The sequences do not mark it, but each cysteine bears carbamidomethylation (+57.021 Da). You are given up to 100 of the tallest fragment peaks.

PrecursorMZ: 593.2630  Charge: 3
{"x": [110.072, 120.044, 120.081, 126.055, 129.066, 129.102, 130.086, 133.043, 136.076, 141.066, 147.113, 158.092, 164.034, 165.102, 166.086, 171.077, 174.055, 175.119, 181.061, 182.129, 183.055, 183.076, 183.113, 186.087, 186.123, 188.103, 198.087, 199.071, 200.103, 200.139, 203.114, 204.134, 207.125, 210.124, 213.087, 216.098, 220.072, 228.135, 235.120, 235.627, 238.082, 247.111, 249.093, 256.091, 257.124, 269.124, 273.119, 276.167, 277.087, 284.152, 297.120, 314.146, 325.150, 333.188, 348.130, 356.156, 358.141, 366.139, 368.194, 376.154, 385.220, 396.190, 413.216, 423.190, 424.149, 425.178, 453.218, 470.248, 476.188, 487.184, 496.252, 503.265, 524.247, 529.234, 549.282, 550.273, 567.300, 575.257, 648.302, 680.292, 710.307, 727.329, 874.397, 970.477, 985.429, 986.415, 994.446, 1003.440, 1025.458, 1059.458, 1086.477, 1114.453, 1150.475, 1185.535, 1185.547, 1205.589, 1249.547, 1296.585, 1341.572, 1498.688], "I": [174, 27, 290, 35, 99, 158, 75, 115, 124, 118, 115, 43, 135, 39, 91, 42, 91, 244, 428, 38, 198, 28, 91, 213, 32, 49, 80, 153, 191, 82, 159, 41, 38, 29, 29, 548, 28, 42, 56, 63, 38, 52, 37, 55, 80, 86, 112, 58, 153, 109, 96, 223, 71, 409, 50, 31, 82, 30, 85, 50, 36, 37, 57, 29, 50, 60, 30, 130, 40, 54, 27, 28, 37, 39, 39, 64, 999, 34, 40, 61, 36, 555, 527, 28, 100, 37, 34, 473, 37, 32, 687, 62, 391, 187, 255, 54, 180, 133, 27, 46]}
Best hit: SQGGAQVM[Oxidation]EFCPHGTR (99%)
Mods: oxidation on M8 | Formula: C72H112N24O25S2 | Calculated mass: 1776.7672 Da | Explained intensity: 69% | Cleavages seen: 12 of 15 | Observed mass: 1776.767 Da | Residues the ladder does not order: S1-Q2, G4-Q6
Peak identities:
ion	m/z
Imm-H	110.072
Imm-F	120.081
internal GA	129.066
Imm-C(cam)	133.043
y1-NH3+	158.092
y1+	175.119
internal QG	186.087
a2+	188.103
b2-H2O+	198.087
b2-NH3+	199.071
internal AQ	200.103
internal QV-CO	200.139
internal PH-CO	207.125
b2+	216.098
internal QV	228.135
internal PH	235.120
y4++	235.627
internal VM[Oxidation]	247.111
internal M[Oxidation]E-CO	249.093
b3-NH3+	256.091
internal GAQ	257.124
b3+	273.119
y2+	276.167
internal M[Oxidation]E	277.087
y5++	284.152
internal QGGA	314.146
y3+	333.188
internal VM[Oxidation]E-H2O	358.141
internal VM[Oxidation]E	376.154
y4-NH3+	453.218
y4+	470.248
b6+	529.234
y5-NH3+	550.273
y5+	567.300
y6-NH3+	710.307
y6+	727.329
y7+	874.397
y8-H2O+	985.429
y8-NH3+	986.415
y8+	1003.440
y9-CH4SO+	1086.477
y9+	1150.475
y10-CH4SO+	1185.547
y10+	1249.547
y14-CH4SO+	1498.688

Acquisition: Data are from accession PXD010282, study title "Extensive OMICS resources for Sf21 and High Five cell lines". The study covers Spodoptera frugiperda and Trichoplusia ni. Experimental condition: strain: Sf21; material: cells; extract: tryptic peptides, high pH reversed-phase prefractionated; method: MaxQuant Andromeda peak list, HCD FTMS. The proteins had been digested by trypsin. The software merged each recognised isotope cluster into one peak at charge 1.